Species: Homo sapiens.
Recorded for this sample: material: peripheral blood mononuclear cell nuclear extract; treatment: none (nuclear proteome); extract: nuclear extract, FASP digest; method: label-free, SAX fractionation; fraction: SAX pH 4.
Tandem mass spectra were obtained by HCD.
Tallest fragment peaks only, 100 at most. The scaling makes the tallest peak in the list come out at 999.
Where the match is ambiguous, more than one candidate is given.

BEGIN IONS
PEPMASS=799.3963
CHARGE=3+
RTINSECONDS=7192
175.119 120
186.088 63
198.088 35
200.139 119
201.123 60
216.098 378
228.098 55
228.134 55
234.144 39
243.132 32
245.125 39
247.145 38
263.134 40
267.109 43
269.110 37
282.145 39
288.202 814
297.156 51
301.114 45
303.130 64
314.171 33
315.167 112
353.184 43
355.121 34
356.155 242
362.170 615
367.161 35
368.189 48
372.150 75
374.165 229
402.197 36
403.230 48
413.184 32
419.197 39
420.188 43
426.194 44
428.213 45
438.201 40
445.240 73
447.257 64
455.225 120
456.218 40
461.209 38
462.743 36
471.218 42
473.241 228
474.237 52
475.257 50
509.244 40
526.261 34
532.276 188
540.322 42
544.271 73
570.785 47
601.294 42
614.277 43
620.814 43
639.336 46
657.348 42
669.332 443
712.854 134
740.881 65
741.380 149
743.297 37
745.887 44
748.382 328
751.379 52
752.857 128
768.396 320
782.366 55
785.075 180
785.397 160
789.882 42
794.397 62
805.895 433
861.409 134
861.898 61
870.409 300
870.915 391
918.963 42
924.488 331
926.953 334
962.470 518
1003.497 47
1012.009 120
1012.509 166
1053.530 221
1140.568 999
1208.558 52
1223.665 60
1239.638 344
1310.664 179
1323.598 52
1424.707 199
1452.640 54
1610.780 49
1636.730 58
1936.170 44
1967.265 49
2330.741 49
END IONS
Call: ASSQVALEN[Deamidated]ANAVSEGVVHEDLR [0.99]
Mass error: +2.3 ppm | Matched intensity: 75% | Source protein: Nucleolar protein 56 (NOP56, O00567) | Residues whose order the peaks leave open: A1-Q4, G16-V17
Fragment annotation:
175.119 → y1
186.088 → AN internal
198.088 → SQ-H2O internal
200.139 → QV-CO internal
216.098 → SQ internal
228.098 → b3-H2O
228.134 → QV internal
243.132 → LE internal
267.109 → HE internal
288.202 → y2
297.156 → SQV-H2O internal
301.114 → N[Deamidated]AN internal
303.130 → SSQ internal
314.171 → ALE internal
315.167 → SQV internal
356.155 → b4-H2O
372.150 → N[Deamidated]ANA internal
374.165 → b4
402.197 → SSQV internal
403.230 → y3
445.240 → a5
455.225 → b5-H2O
462.743 → y8++
473.241 → b5
526.261 → b6-H2O
532.276 → y4
544.271 → b6
570.785 → y10++
639.336 → b7-H2O
657.348 → b7
669.332 → y5
712.854 → y13++
748.382 → y14++
751.379 → y6-NH3
768.396 → y6
805.895 → y15++
861.409 → y16-H2O++
861.898 → y16-NH3++
870.409 → y16++
870.915 → y16++ M+1
924.488 → y8
926.953 → y17++
962.470 → y18++
1003.497 → y19-NH3++
1012.009 → y19++
1012.509 → y19++ M+1
1053.530 → y9
1140.568 → y10
1239.638 → y11
1310.664 → y12
1424.707 → y13
1610.780 → y15